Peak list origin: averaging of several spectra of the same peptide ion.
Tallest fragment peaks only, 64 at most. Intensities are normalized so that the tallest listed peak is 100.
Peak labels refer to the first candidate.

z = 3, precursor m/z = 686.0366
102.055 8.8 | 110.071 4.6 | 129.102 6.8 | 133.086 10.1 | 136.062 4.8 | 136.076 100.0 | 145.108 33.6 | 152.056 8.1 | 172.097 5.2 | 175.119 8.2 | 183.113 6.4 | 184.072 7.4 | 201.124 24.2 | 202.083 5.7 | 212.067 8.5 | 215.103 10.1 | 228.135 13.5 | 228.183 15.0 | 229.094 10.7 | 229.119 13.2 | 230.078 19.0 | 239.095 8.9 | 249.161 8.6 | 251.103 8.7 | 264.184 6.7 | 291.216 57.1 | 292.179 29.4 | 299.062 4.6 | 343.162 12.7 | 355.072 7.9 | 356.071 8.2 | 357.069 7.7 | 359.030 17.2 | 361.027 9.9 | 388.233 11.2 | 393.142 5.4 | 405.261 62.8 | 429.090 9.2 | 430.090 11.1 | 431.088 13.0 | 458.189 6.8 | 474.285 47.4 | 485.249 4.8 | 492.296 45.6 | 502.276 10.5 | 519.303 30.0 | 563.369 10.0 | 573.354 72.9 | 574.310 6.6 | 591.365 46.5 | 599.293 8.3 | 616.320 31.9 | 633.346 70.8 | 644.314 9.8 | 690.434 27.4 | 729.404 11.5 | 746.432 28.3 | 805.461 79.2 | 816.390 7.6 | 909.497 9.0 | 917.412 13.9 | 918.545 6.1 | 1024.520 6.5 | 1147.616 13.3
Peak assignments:
Y immonium: 136.076
b6: 805.461
b4-H2O: 573.354
y4: 633.346
b2: 405.261
y1: 291.216
b3-H2O: 474.285
b4: 591.365
b3: 492.296
intact tag: 145.108
y4-NH3: 616.320
y3: 519.303
b1: 292.179
y5: 746.432
b5: 690.434
internal IS: 201.124
internal ND: 230.078
internal LN: 228.135
b9: 1147.616
internal DL: 229.119
internal DLN: 343.162
y5-NH3: 729.404
y2-NH3: 388.233
internal NN: 229.094
y3-NH3: 502.276
internal VD: 215.103
a4: 563.369
y6: 909.497
internal DLND: 458.189
a1: 264.184
y7: 1024.520
internal IS-H2O: 183.113
b7: 918.545
internal ND-CO: 202.083
internal NDY: 393.142
Interpretation: (+144.10)-FISVVDLNDYINNNK(+144.10) (0.99)
Mods: an iTRAQ 4-plex tag on the N-terminus and an iTRAQ 4-plex tag on K15 | Monoisotopic mass: 2055.0880 Da | Order taken from the database: none

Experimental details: The sample is from Plasmodium falciparum. The peptide ions were fragmented by HCD.